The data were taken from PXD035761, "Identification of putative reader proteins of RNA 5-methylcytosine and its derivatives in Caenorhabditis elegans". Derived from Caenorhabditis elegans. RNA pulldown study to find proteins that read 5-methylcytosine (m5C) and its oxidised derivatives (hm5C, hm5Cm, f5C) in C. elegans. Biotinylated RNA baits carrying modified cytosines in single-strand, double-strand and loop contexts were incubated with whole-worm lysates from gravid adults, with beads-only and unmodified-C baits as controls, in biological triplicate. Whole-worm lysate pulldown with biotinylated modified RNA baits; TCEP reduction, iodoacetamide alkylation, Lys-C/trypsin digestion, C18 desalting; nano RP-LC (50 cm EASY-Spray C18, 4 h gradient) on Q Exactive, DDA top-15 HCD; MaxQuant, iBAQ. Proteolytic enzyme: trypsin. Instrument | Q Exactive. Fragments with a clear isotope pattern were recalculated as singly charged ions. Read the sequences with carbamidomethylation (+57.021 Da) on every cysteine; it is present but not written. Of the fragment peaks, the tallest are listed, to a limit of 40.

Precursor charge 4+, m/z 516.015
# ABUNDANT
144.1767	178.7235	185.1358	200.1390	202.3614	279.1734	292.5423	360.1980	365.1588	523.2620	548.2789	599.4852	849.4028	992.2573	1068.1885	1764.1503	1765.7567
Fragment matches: 360.1980 [y3] | 523.2620 [y4] | 849.4028 [b7] | 548.2789 [y10-H2O++]
Likeliest peptide: ERYGETLVTGFATIYGQR (prob. 0.60)
Precursor neutral mass: 2060.031 Da